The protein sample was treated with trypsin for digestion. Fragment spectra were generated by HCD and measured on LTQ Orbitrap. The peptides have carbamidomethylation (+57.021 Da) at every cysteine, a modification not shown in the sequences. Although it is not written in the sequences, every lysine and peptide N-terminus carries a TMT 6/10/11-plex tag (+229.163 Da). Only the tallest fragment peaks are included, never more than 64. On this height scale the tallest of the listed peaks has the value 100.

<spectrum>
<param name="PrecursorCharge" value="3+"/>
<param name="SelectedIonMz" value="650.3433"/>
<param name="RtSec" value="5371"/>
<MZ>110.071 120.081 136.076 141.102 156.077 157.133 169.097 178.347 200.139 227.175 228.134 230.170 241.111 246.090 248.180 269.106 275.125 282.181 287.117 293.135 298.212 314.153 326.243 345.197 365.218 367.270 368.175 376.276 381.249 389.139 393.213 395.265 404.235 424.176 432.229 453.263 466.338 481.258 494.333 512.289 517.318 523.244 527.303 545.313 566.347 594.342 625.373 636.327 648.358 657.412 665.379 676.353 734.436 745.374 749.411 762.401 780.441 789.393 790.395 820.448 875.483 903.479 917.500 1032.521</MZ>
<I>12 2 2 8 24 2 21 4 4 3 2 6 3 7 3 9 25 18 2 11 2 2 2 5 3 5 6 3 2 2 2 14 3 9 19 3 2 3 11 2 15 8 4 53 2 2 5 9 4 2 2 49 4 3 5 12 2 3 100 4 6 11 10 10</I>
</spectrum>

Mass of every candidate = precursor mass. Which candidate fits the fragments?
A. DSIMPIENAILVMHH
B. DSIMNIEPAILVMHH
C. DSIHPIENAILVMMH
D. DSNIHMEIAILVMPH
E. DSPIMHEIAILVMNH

The answer is B. Matched b and y ions by option: 11 for A, 15 for B, 5 for C, 4 for D and 3 for E.

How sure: very strong, 99%
Interpreted peaks:
ion	m/z
y1	156.077
y2	293.135
y3	424.176
y4	523.244
y5	636.327
y6	749.411
y7	820.448
y8	917.500
b1	345.197
b2	432.229
b3	545.313
b4	676.353
b5	790.395
b6	903.479
b7	1032.521
y2-H2O	275.125
b3-H2O	527.303
a2	404.235
a3	517.318
a4	648.358
a5	762.401
a6	875.483
PA-CO internal	141.102
PA internal	169.097
NI-CO internal	200.139
IL internal	227.175
NI internal	228.134
MH-CO internal	241.111
MN internal	246.090
MH internal	269.106
PAI internal	282.181
AIL internal	298.212
ILV internal	326.243
VMH internal	368.175
PAIL internal	395.265
LVMH internal	481.258
PAILV internal	494.333
PAILVM internal	625.373
imm. H	110.071
whole tag	230.170